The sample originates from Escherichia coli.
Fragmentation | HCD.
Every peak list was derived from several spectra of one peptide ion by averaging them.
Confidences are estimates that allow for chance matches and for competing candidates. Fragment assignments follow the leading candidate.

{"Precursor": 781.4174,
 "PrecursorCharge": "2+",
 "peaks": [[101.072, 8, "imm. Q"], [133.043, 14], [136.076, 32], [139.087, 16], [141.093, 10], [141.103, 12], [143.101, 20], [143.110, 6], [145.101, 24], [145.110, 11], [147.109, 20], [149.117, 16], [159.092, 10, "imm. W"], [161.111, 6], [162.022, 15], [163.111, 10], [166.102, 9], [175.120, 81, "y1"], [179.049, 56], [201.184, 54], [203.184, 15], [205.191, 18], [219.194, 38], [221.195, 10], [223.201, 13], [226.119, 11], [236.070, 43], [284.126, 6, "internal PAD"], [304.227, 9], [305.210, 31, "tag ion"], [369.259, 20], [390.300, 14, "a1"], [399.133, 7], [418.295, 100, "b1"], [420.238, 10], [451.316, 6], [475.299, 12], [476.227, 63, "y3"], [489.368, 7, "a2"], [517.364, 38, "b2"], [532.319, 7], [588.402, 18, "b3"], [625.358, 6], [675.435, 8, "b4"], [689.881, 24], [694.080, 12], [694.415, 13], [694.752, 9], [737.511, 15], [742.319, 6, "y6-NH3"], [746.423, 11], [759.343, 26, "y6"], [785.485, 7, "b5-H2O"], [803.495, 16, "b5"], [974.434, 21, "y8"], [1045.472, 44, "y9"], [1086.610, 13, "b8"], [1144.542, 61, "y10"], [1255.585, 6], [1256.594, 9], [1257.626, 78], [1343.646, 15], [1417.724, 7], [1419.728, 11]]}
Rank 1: (+304.21)-LVASQPADWDR (confidence 99%)
Modifications: an iTRAQ 8-plex tag on the N-terminus | Elemental formula: C62[13C]7H108N19[15N]O21 | Theoretical neutral mass: 1560.8203 Da | Intensity explained: 43% | Bonds covered: 7 of 10 | Order taken from the database: P6-D8, W9-D10